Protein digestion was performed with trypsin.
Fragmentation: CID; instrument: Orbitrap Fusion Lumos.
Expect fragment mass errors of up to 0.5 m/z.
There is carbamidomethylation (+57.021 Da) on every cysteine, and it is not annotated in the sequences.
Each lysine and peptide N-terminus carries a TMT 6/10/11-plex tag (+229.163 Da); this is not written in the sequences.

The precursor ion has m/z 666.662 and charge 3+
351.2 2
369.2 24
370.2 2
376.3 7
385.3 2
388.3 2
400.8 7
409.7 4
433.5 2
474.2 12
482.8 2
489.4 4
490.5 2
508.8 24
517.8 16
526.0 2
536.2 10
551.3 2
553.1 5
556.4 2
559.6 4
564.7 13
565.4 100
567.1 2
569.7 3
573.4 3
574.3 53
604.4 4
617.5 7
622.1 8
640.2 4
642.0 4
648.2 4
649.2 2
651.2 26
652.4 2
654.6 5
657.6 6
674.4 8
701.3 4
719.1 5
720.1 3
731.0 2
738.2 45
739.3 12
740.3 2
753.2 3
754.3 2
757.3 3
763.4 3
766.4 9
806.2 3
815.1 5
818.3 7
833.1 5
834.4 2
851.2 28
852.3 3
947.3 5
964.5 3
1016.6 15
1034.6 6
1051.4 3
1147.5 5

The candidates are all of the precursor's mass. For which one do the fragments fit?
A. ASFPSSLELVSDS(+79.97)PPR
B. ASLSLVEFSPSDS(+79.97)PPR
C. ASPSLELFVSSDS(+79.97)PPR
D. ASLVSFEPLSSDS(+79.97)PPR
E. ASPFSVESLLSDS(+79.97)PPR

Answer: E, ASPFSVESLLSDS(+79.97)PPR. Looking at matched b and y ions, we get 8 for A, 8 for B, 8 for C, 8 for D and 18 for E.

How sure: 0.99
Peak identities: 369.2 [y3+]; 388.3 [b2+]; 482.8 [y8++]; 508.8 [b8-H2O++]; 536.2 [y4+]; 553.1 [y5-H3PO4+]; 565.4 [b9-H2O++]; 574.3 [b9++]; 651.2 [y5+]; 652.4 [y5+ iso1]; 701.3 [b5-H2O+]; 738.2 [y6+]; 739.3 [y6+ iso1]; 753.2 [y7-H3PO4+]; 766.4 [b13-H3PO4++]; 818.3 [b6+]; 851.2 [y7+]; 852.3 [y7+ iso1]; 964.5 [y8+]; 1034.6 [b8+]; 1051.4 [y9+]; 1147.5 [b9+]